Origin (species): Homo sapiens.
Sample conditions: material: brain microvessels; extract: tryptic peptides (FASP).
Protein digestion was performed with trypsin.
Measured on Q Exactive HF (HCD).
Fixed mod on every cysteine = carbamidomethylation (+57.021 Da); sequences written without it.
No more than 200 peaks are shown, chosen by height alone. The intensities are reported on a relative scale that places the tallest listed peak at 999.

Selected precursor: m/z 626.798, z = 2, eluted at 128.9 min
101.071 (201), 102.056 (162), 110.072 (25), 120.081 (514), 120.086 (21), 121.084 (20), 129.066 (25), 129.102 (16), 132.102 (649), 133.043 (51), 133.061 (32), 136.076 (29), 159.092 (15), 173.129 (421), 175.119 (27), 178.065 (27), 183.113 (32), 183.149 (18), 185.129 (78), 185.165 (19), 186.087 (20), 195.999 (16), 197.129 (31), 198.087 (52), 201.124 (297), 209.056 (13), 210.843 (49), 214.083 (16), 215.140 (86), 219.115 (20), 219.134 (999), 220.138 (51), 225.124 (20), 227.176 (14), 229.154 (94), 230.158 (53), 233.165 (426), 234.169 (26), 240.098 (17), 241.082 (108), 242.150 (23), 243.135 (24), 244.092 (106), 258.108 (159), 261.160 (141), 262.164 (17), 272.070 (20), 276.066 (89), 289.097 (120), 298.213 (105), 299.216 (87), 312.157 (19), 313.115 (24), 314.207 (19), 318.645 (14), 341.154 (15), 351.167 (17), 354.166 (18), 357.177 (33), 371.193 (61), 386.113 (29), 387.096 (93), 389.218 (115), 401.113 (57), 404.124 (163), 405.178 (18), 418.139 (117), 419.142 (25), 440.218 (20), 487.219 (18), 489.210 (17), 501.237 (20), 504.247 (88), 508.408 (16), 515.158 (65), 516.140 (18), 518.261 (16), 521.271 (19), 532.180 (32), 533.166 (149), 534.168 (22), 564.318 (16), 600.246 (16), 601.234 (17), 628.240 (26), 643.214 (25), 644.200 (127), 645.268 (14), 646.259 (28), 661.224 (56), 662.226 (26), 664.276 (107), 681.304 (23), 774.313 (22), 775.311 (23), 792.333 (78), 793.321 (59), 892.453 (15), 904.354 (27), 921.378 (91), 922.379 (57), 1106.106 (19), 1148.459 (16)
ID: FLQDCQELSL
Match confidence: very strong
Competing matches: none
Modified residues: only the fixed ones
Formula: C54H85N13O19S
Theoretical neutral mass: 1251.5805 Da
Intensity explained: 69%
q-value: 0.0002
From protein: Spectrin beta chain, non-erythrocytic 1 (SPTBN1, Q01082)
Position in protein: 1280-1289
Protein's organism: Homo sapiens
Observed mass: 1251.581 Da
Specificity: one end was not made by the enzyme
Order not fixed by the main ion series: F1-L2
Peak assignments:
* 219.13 = y2
* 132.10 = y1
* 120.08 = Imm-F
* 233.17 = a2
* 201.12 = y2-H2O
* 101.07 = Imm-Q
* 404.12 = int QDC
* 102.06 = Imm-E
* 258.11 = int QE
* 533.17 = int DCQE
* 261.16 = b2
* 289.10 = int CQ
* 418.14 = int CQE
* 389.22 = b3
* 664.28 = b5
* 244.09 = int QD
* 921.38 = b7
* 276.07 = int DC
* 504.25 = b4
* 215.14 = int EL-CO
* 792.33 = b6
* 371.19 = int QEL
* 922.38 = b7 M+1
* 133.04 = Imm-C(cam)
* 220.14 = y2 M+1
* 357.18 = int LQD
* 532.18 = int QDCQ
* 646.26 = b5-H2O
* 904.35 = b7-NH3
* 234.17 = a2 M+1
* 419.14 = int CQE M+1
* 243.14 = int EL
* 242.15 = int LQ
* 775.31 = b6-NH3
* 534.17 = int DCQE M+1
* 121.08 = Imm-F M+1
* 225.12 = int EL-H2O
* 314.21 = y3-H2O
* 487.22 = b4-NH3
* 240.10 = int QE-H2O
* 262.16 = b2 M+1